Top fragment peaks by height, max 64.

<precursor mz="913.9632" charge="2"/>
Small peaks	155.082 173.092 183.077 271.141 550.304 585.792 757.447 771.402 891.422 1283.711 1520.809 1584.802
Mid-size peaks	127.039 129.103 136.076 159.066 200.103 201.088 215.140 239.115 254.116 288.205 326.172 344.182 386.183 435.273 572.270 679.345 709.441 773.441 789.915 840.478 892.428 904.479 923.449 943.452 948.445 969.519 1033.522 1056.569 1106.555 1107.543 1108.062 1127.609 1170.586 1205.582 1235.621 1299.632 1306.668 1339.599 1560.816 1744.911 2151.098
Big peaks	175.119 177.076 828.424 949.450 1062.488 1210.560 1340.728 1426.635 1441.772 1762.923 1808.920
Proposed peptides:
  EITLAEHEM[Oxidation]PGLMAIR: 50%
  EITLAEHEMPGLM[Oxidation]AIR: 40%
Too few site-determining ions to place the modification firmly.
Taxon: Streptomyces rimosus
What each peak is (top candidate): 175.119 = y1 | 288.205 = y2 | 757.447 = y7 | 904.479 = y8 | 1033.522 = y9 | 1170.586 = y10 | 585.792 = y10^2 | 1299.632 = y11 | 1584.802 = y14 | 344.182 = b3 | 923.449 = b8 | 840.478 = y8-64 | 969.519 = y9-64 | 1235.621 = y11-64 | 1306.668 = y12-64 | 326.172 = b3-18 | 215.140 = a2

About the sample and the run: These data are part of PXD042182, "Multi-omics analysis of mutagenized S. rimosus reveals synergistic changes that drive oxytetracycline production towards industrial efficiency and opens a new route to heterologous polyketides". Source species: Streptomyces rimosus subsp. rimosus. Experimental condition: material: cells. Proteolysis was carried out with trypsin. The experiment used Q Exactive HF as its mass spectrometer. The peak lists were processed by MaxQuant, which moves fragments of known charge to their 1+ m/z.